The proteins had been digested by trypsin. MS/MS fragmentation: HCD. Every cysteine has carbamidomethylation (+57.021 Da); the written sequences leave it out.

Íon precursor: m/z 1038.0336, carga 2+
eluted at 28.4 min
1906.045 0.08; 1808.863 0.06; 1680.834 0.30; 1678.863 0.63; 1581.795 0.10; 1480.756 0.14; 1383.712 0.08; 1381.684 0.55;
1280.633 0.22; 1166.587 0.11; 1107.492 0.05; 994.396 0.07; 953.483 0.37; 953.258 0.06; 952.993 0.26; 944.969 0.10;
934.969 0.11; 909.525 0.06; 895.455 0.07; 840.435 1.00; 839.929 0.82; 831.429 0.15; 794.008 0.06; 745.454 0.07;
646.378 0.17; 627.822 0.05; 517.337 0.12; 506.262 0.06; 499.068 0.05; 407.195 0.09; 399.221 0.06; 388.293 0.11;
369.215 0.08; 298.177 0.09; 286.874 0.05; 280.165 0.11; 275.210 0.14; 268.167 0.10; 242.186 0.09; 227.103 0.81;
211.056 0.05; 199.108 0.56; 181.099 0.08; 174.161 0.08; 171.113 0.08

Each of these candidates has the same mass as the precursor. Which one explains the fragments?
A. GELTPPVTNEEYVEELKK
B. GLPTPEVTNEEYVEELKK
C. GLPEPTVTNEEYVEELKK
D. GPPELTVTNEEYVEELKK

C, that is, GLPEPTVTNEEYVEELKK.

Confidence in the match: high, 99%
Annotation: 171.113 b(2); 181.099 internal PT-H2O; 199.108 internal PT; 227.103 internal PE; 242.186 internal LK; 268.167 b(3); 275.210 y(2); 280.165 internal PTV-H2O; 298.177 internal PTV; 388.293 y(3); 517.337 y(4); 646.378 y(5); 745.454 y(6); 831.429 y(14)-NH3²⁺; 839.929 y(14)²⁺; 840.435 y(14)²⁺ isotope; 895.455 y(15)-H2O²⁺; 952.993 y(16)²⁺; 1166.587 y(9); 1280.633 y(10); 1381.684 y(11); 1480.756 y(12); 1581.795 y(13); 1678.863 y(14)